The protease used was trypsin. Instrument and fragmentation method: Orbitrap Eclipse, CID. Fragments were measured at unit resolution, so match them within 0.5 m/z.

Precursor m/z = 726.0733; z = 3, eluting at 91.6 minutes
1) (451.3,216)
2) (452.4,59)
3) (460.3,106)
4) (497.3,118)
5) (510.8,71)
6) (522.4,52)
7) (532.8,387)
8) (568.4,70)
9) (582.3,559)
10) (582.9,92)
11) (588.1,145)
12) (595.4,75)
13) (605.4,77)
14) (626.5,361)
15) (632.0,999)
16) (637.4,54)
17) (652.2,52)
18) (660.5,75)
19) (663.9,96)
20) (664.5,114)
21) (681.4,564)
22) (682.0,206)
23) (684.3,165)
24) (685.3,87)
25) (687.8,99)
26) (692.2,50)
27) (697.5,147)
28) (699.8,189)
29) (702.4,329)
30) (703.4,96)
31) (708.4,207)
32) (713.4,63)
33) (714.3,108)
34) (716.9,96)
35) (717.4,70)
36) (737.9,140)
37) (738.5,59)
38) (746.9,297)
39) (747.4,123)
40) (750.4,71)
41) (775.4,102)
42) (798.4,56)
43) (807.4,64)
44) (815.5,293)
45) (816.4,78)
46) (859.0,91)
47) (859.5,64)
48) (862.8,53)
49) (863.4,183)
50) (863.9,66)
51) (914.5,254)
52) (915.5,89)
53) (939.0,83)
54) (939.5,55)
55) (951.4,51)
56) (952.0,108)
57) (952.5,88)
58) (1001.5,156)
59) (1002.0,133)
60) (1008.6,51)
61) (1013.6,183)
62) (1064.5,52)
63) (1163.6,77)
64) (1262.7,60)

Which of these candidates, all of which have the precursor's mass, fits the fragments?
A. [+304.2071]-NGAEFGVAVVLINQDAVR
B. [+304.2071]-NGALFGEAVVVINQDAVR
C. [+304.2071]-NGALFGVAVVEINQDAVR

B; [+304.2071]-NGALFGEAVVVINQDAVR. Matched b and y fragment ions: 5 for A, 12 for B and 8 for C.

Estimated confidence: near certain
Peaks accounted for:
- 460.3: y4
- 532.8: b8^2+
- 582.3: b9^2+
- 632.0: b10^2+
- 660.5: b4
- 681.4: b11^2+
- 684.3: y6-H2O
- 685.3: y6-H2O isotope
- 702.4: y6
- 703.4: y6 isotope
- 737.9: b12^2+
- 798.4: y7-NH3
- 807.4: b5
- 815.5: y7
- 816.4: y7 isotope
- 859.0: b14^2+
- 914.5: y8
- 915.5: y8 isotope
- 952.0: b16^2+
- 1001.5: b17^2+
- 1013.6: y9
- 1064.5: b8
- 1163.6: b9
- 1262.7: b10